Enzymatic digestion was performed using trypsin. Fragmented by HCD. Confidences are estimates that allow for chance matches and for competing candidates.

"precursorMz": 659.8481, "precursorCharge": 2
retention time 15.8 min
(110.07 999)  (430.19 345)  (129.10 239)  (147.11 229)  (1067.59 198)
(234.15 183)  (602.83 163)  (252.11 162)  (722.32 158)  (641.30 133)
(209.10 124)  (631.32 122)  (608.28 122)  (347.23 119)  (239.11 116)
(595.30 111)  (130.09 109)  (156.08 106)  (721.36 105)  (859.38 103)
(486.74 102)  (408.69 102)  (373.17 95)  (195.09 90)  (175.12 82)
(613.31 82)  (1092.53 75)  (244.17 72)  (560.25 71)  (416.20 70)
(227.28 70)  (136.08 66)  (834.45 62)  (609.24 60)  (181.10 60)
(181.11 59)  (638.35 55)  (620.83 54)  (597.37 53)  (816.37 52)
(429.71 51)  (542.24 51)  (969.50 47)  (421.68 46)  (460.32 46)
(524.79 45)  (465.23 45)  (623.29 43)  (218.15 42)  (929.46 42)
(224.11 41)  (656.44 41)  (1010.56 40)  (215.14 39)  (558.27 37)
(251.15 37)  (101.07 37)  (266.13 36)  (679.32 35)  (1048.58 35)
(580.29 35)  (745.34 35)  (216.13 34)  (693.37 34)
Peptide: [Carbamyl]-AHGGENIHIISK
Probability: 0.90
Chemical formula: C56H91N19O18; Intensity explained: 56%; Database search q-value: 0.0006; Order not shown by the fragments: G4-N6
Peak identities:
y1	147.11
y2	234.15
y3	347.23
y4	460.32
y5	597.37
y9	1010.56
y10	1067.59
y11++	602.83
b2	252.11
b6	609.24
b7	722.32
b8	859.38
b8++	430.19
b9++	486.74
y1-H2O	129.10
y1-NH3	130.09
y2-H2O	216.13
b8-NH3++	421.68
a2	224.11
internal-HG	195.09
internal-IH	251.15
imm H	110.07